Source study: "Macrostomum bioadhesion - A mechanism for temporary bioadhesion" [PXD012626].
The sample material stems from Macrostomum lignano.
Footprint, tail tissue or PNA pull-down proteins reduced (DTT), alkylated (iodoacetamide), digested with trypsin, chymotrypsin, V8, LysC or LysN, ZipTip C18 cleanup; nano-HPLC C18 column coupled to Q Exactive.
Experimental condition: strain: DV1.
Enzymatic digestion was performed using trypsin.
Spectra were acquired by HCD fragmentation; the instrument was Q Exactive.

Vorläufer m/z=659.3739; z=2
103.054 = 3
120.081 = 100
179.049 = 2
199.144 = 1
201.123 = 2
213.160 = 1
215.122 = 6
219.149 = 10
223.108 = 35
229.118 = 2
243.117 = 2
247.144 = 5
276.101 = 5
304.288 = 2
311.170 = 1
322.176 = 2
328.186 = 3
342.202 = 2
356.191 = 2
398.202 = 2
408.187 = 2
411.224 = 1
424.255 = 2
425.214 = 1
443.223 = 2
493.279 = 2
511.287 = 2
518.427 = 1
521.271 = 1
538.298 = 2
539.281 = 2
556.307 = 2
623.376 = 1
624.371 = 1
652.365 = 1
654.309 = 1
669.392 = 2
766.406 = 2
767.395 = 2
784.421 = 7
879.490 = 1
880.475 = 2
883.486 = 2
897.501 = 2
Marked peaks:
223.108: y2
322.176: y3
356.191: b4
443.223: b5
556.307: b6
669.392: b7
784.421: b8
897.501: b9
425.214: b5-H2O
538.298: b6-H2O
539.281: b6-NH3
652.365: b7-NH3
766.406: b8-H2O
767.395: b8-NH3
879.490: b9-H2O
880.475: b9-NH3
199.144: internal-VV
201.123: internal-SL
213.160: internal-LV
219.149: internal-VF-CO
229.118: internal-LD
247.144: internal-VF
328.186: internal-DLV
342.202: internal-LLD
120.081: immonium F
Proposed peptide: LGANSLLDLVVFG [99%]
PTMs: none
Formula: C61H100N14O18
Calculated monoisotopic mass: 1316.7340 Da
Error: -0.6 ppm
Explained intensity: 84%
Bond coverage: 8 of 12
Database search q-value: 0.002
Precursor neutral mass: 1316.733 Da
Residues whose order the peaks leave open: L1-N4, F12-G13